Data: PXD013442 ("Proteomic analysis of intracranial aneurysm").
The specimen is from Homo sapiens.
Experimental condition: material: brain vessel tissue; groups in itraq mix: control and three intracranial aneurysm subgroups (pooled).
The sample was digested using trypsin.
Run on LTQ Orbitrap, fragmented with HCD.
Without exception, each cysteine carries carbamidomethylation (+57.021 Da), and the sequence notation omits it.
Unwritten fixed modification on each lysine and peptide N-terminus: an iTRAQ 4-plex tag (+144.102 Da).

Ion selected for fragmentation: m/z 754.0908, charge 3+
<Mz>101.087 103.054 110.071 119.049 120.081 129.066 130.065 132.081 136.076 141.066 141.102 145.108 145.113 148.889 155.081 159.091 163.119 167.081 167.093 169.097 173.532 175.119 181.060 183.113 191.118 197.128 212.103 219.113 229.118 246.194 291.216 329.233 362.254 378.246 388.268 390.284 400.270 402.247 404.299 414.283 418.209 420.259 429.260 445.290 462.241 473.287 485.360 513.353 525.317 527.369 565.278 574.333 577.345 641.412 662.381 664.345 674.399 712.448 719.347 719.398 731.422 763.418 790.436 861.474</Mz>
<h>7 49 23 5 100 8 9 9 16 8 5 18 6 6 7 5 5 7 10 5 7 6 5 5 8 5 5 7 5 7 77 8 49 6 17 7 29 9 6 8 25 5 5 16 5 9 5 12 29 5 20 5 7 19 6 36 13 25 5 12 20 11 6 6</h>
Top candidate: IAALQAFADQLIAAGHYAK (almost certain)
Mods: only the fixed ones; Theoretical neutral mass: 2259.2619 Da; Matched intensity: 55%; From protein: Spectrin alpha chain, non-erythrocytic 1 (SPTAN1, Q13813); Location: 1501-1519
Ion assignments: 110.071 -> Imm-H, 120.081 -> Imm-F, 129.066 -> int AG, 136.076 -> Imm-Y, 145.108 -> whole tag, 191.118 -> int AF-CO, 219.113 -> int AF, 291.216 -> y1, 329.233 -> b2, 362.254 -> y2, 400.270 -> b3, 418.209 -> int QAFA, 485.360 -> a4, 513.353 -> b4, 525.317 -> y3, 641.412 -> b5, 662.381 -> y4, 712.448 -> b6, 719.398 -> y5, 790.436 -> y6, 861.474 -> y7